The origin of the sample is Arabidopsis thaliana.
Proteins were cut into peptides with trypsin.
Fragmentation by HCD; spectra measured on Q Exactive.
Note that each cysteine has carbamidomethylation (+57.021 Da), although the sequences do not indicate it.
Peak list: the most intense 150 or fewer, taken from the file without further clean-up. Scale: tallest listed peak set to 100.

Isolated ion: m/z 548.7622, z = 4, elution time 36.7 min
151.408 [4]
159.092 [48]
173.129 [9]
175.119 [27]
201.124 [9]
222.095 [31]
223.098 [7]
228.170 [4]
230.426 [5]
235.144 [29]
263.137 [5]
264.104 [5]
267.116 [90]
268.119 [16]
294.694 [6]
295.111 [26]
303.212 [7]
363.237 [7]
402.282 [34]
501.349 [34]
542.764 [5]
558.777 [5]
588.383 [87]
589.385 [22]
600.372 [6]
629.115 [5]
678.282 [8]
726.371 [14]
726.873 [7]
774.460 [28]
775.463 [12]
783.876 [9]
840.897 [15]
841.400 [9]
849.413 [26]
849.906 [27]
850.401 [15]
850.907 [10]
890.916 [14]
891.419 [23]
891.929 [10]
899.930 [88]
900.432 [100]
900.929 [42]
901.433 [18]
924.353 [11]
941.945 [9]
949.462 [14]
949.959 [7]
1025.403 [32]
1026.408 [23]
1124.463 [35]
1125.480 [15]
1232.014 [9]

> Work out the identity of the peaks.
imm W: 159.092
VT-28 internal: 173.129
y_1: 175.119
VT internal: 201.124
VK internal: 228.170
YV-28 internal: 235.144
YV internal: 263.137
a_2: 267.116
a_2+i: 268.119
y_5(2+): 294.694
b_2: 295.111
y_2: 303.212
y_3: 402.282
y_4: 501.349
y_5: 588.383
y_5+i: 589.385
y_11(2+): 726.371
y_11(2+)+i: 726.873
y_6: 774.460
y_6+i: 775.463
y_12(2+): 783.876
y_13-17(2+): 840.897
y_13-17(2+)+i: 841.400
y_13(2+): 849.413
y_14-18(2+): 890.916
y_14-17(2+): 891.419
y_14(2+): 899.930
y_14(2+)+i: 900.432
y_14(2+)+2i: 900.929
y_14(2+)+3i: 901.433
y_15(2+): 949.462
y_15(2+)+i: 949.959

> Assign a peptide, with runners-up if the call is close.
  MYVTMDRYENDWSVVKR [0.99]

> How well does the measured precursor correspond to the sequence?
The m/z calculates to 548.7620, so the error is +0.3 ppm.

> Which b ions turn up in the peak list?
b2.

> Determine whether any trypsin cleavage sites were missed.
2, located after R7 and K16.